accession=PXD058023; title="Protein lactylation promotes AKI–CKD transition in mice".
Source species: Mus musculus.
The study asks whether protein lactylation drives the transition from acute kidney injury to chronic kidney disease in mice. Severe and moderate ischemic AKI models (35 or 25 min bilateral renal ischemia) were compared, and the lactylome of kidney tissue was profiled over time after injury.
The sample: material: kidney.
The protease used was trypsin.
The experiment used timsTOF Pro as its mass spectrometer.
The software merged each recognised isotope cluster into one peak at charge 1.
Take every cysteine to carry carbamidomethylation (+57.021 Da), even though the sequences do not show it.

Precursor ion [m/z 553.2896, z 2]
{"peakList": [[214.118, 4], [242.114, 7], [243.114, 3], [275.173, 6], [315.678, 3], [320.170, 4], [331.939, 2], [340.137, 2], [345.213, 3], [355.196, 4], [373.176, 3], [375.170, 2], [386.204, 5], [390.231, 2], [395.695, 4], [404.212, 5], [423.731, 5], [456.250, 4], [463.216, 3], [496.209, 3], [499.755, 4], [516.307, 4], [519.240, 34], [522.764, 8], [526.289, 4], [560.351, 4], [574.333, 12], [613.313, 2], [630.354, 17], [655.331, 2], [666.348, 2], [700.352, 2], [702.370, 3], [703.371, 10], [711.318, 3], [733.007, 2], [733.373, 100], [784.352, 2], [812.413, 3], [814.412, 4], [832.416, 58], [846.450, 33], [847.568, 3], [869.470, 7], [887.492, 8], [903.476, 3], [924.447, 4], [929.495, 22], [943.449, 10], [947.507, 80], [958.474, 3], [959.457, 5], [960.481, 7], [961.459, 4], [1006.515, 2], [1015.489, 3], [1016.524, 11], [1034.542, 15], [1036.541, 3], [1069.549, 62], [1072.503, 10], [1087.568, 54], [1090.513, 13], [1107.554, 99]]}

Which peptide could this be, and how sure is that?
ASTLK(hib)DEQK
Probability correct: 90%
Could also be: none

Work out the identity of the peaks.
y2 275.173, y3 404.212, y4 519.240, y5 733.373, y6 846.450, y6++ 423.731, y7 947.507, y8 1034.542, b6 702.370, b8 959.457, y3-H2O 386.204, y7-H2O 929.495, y8-H2O 1016.524, b3-H2O 242.114, b4-H2O 355.196

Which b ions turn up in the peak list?
b6 and b8.

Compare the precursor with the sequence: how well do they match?
Calculated m/z 553.2904 implies an error of -1.5 ppm.

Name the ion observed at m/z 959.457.
Peak at m/z 959.457, assigned b8: the first 8 residues (ASTLKDEQ), charge 1+.

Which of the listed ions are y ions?
y2, y3, y4, y5, y6, y7 and y8.